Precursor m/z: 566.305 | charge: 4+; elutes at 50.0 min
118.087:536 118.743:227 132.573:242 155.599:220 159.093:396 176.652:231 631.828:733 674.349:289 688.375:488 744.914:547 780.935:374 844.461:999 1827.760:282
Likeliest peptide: RPGRHPDFLGELLAQWEAAV (0.90)
Mods: none
Formula: C103H156N30O28
Bonds covered: 5 of 19
From protein: Guanylate kinase (gmk, A0A4P6HHW2)
Measured neutral mass: 2261.191 Da
Order taken from the database: R1-E11, A14-Q15, W16-A19
Peak assignments: 118.09 = y1, 631.83 = b11++, 688.38 = b12++, 744.91 = b13++, 844.46 = b15++, 159.09 = W immonium

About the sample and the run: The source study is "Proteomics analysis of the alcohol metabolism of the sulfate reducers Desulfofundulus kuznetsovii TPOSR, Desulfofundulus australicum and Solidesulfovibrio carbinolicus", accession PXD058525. Experimental condition: material: cells; genotype: wild type; treatment: electron donor: ethanol; dose: 20 mM; medium: sulfate basal medium with cobalt and vitamin B12; time: mid-exponential phase. The protein sample was treated with trypsin for digestion. Data were collected with HCD fragmentation on Orbitrap Exploris 480.